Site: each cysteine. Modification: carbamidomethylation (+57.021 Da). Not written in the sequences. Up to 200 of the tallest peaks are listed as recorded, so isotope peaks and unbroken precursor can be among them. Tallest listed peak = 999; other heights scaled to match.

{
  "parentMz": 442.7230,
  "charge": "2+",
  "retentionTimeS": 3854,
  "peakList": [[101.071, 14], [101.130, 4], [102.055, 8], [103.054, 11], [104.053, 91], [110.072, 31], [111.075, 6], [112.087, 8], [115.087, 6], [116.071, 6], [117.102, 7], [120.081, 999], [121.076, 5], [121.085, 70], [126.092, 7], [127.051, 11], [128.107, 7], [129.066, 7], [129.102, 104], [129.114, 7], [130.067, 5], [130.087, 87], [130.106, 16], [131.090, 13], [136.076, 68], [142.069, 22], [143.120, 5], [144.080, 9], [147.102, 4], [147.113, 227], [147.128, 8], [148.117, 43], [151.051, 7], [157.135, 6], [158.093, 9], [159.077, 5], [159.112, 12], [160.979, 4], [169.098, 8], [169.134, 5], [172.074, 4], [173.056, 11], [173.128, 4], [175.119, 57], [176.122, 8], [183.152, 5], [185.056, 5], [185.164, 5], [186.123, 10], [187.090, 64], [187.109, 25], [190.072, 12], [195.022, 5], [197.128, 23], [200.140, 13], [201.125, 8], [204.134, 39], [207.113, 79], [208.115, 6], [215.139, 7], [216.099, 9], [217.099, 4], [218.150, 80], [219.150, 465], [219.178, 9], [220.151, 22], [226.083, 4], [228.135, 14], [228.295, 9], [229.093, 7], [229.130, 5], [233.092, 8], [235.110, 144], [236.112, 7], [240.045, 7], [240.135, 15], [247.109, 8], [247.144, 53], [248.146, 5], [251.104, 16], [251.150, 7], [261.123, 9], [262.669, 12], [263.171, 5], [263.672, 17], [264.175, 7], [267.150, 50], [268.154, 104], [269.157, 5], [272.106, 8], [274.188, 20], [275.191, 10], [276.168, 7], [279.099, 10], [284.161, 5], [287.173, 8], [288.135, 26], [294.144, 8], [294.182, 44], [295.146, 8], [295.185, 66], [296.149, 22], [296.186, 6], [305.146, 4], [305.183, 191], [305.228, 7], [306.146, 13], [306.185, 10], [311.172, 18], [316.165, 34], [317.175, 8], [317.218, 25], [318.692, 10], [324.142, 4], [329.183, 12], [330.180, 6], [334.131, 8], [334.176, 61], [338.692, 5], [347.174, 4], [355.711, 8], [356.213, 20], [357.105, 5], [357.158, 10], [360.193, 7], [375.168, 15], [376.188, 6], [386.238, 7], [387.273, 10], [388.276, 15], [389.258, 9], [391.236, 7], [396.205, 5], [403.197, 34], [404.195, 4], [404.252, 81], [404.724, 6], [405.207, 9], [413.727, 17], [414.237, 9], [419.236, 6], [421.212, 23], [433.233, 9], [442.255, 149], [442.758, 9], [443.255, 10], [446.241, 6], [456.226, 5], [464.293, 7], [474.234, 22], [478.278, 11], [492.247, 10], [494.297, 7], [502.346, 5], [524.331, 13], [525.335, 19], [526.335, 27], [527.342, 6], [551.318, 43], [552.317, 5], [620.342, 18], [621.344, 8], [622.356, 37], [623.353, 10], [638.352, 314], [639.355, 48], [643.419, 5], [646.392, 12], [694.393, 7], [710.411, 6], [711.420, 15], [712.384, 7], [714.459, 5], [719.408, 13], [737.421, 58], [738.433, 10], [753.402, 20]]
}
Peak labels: 147.113 y1, 204.134 y2, 317.218 y3, 551.318 y5, 622.356 y6, 753.402 y7, 129.102 y1-18, 130.087 y1-17, 186.123 y2-18, 187.109 y2-17, 288.135 internal ASF-18, 306.146 internal ASF, 104.053 Imm-M, 120.081 Imm-F, 121.085 Imm-F M+1, 131.090 y1-17 M+1, 148.117 y1 M+1, 552.317 y5 M+1, 623.353 y6 M+1
Best hit: MMASFIGK
Estimated probability: 98%
Next best: none close
Precursor error: +2.1 ppm
Explained intensity: 35%
Bond coverage: 6 of 7
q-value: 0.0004
Precursor neutral mass: 883.431 Da
Order taken from the database: S4-F5
Probably co-isolated: FVSFVSAK [z=2] - 218.150 y2, 247.144 b2, 305.183 y3, 334.176 b3, 404.252 y4, 638.352 y6, 737.421 y7

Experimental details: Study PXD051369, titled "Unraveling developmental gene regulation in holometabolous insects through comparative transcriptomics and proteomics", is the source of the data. Sample species: Bombyx mori. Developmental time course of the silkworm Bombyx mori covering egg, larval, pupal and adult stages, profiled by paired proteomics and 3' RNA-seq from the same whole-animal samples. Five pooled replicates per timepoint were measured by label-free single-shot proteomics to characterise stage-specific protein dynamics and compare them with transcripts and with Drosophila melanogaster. Sample details: material: whole animal; time: pupa, day 3 post-pupation; stage: pupa. Digest: trypsin. How were the spectra acquired? On Orbitrap Exploris 480, using HCD.